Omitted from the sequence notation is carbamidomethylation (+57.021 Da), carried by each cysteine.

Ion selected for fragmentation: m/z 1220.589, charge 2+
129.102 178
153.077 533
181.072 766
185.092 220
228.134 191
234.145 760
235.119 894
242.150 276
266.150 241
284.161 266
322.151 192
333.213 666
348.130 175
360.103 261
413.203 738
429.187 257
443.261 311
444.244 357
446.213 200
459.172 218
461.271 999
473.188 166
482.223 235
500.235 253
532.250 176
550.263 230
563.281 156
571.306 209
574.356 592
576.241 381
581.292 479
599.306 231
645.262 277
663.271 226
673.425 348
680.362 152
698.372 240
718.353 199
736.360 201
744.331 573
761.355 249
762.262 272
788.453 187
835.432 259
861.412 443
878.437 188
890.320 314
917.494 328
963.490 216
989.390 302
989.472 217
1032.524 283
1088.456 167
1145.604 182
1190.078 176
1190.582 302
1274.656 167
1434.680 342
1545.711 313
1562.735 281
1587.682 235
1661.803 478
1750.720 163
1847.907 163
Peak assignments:
234.145  y2 +SK
333.213  y3 +V
461.271  y4 +Q
574.356  y5 +I
673.425  y6 +V
788.453  y7 +D
917.494  y8 +E
1032.524  y9 +D
1145.604  y10 +I
1274.656  y11 +E
1434.680  y12 +C
1562.735  y13 +Q
1661.803  y14 +V
1847.907  y16 +SV
181.072  b1 +(+43.01)-H
878.437  b8
129.102  y1-H2O
443.261  y4-H2O
444.244  y4-NH3
1545.711  y13-NH3
446.213  b4-H2O
761.355  b7-H2O
989.472  b9-NH3
1750.720  b15-NH3
153.077  a1
185.092  int. PS
228.134  int. VQ
242.150  int. IQ
266.150  int. PSV-H2O
284.161  int. PSV
360.103  int. DED
413.203  int. PSVE
459.172  int. DEDV
473.188  int. IDED
500.235  int. PSVES
599.306  int. PSVESV
Sequences that fit:
#1 (+43.01)-HPSVESVVQCEIDEDVIQVSK: firm, 99%
Elemental formula: C102H166N28O39S
Theoretical neutral mass: 2439.1588 Da
Explained intensity: 61%
Cleavages seen: 15 of 20
Protein match: Spermidine synthase (SRM, P19623)
Residues: 114-134

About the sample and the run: Sample origin: Homo sapiens. Recorded for this sample: clinical group: histologically normal; time: adult; material: CD4+ T cells; extract: basic reversed-phase peptide fractionation; method: basic reversed-phase fractionation, LTQ Orbitrap Elite; fraction: 16. Enzyme: trypsin. The peptide ions were fragmented by HCD.